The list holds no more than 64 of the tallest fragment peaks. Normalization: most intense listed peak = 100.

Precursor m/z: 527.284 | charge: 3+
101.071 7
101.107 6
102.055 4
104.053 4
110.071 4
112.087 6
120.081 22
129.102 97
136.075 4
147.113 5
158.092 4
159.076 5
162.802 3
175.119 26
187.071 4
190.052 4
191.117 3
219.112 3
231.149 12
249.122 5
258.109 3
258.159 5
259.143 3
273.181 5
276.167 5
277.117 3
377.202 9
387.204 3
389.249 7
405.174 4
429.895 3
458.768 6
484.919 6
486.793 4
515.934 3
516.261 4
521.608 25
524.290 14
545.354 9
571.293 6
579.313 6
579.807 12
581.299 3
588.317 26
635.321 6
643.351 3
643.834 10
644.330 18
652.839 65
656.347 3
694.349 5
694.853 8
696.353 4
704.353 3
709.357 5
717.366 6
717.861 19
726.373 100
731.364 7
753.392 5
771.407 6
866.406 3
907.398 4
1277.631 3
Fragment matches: 101.07 is imm Q | 101.11 is a(1)+ | 102.06 is imm E | 104.05 is imm M | 112.09 is imm R-NH3 | 120.08 is imm F | 158.09 is y(1)-NH3+ | 175.12 is y(1)+ | 249.12 is int(FE-CO) | 258.11 is int(EQ) | 258.16 is b(2)-H2O+ | 259.14 is b(2)-NH3+ | 273.18 is y(4)++ | 276.17 is b(2)+ | 277.12 is int(FE) | 387.20 is b(3)-H2O+ | 389.25 is y(3)+ | 405.17 is int(FEQ) | 458.77 is y(7)++ | 516.26 is int(QMKQ) | 521.61 is prec-NH3+++ | 524.29 is y(8)++ | 545.35 is y(4)+ | 579.31 is y(9)-H2O++ | 579.81 is y(9)-NH3++ | 588.32 is y(9)++ | 643.35 is y(5)-NH3+ | 643.83 is b(10)-H2O++ | 644.33 is b(10)-NH3++ | 652.84 is b(10)++ | 694.85 is b(11)-NH3++ | 717.37 is y(11)-H2O++ | 717.86 is y(11)-NH3++ | 726.37 is y(11)++ | 771.41 is y(6)-NH3+
ID: KFEQMKQDRITR
Confidence in the match: 99%
Mods: none; Elemental formula: C67H114N22O20S; Backbone bonds with an ion: 9 of 11; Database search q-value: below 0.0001; Neutral mass: 1578.830 Da; Order not fixed by the main ion series: K6-D8

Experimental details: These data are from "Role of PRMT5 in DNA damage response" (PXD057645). Source species: Homo sapiens. Sample details: treatment: untreated. Protease for the digest: trypsin. Fragment spectra were generated by HCD and measured on Orbitrap Exploris 240.